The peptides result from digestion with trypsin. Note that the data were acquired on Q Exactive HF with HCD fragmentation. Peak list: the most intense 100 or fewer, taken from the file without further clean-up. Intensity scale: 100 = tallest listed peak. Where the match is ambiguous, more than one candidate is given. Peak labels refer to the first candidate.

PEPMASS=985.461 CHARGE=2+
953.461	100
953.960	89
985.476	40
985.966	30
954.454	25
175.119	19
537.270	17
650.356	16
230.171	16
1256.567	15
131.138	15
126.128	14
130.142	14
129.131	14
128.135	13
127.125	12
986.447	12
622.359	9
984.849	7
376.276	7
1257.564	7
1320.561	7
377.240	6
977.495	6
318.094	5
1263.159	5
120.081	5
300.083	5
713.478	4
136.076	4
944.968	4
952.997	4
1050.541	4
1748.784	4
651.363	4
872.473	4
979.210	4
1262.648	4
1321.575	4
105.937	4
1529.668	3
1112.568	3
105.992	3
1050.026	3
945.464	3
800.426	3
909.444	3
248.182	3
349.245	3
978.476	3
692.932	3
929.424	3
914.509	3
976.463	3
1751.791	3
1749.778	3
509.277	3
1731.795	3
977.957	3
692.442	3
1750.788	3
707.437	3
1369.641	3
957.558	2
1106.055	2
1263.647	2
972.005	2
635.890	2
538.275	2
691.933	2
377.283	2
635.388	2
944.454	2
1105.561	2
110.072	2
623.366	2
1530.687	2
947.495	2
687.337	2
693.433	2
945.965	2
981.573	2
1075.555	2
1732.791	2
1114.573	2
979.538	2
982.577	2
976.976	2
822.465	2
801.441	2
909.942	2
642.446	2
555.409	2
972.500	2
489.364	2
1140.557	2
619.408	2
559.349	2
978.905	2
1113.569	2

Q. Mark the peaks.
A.
m/z 175.119: y(1) +R
m/z 1320.561: y(10)
m/z 377.240: b(1) +(+229.16)-F
m/z 537.270: b(2) +C(+57.02)
m/z 650.356: b(3) +I
m/z 977.495: b(6) +PTE
m/z 1140.557: b(7) +Y
m/z 929.424: y(7)-CH4SO
m/z 1256.567: y(10)-CH4SO
m/z 1369.641: y(11)-CH4SO
m/z 1529.668: y(12)-CH4SO
m/z 1731.795: b(12)-CH4SO
m/z 349.245: a(1)
m/z 509.277: a(2)
m/z 622.359: a(3)
m/z 1112.568: a(7)
m/z 953.461: precursor-CH4SO++
m/z 120.081: Imm-F
m/z 136.076: Imm-Y
m/z 230.171: intact tag
m/z 126.128: reporter ion
m/z 127.125: reporter ion
m/z 128.135: reporter ion
m/z 129.131: reporter ion
m/z 130.142: reporter ion
m/z 131.138: reporter ion
m/z 538.275: b(2) isotope
m/z 623.366: a(3) isotope
m/z 651.363: b(3) isotope
m/z 953.960: precursor-CH4SO++ isotope
m/z 954.454: precursor-CH4SO++ 2nd isotope
m/z 1113.569: a(7) isotope
m/z 1114.573: a(7) 2nd isotope
m/z 1257.564: y(10)-CH4SO isotope
m/z 1321.575: y(10) isotope
m/z 1732.791: b(12)-CH4SO isotope

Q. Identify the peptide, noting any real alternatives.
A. (+229.16)-FC(+57.02)IPTEYM(+15.99)MYVDR (prob. 0.95)

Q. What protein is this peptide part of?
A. Thyrotropin subunit beta (Tshb, P04652), residues 21 to 33.

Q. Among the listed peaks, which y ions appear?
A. y1 and y10.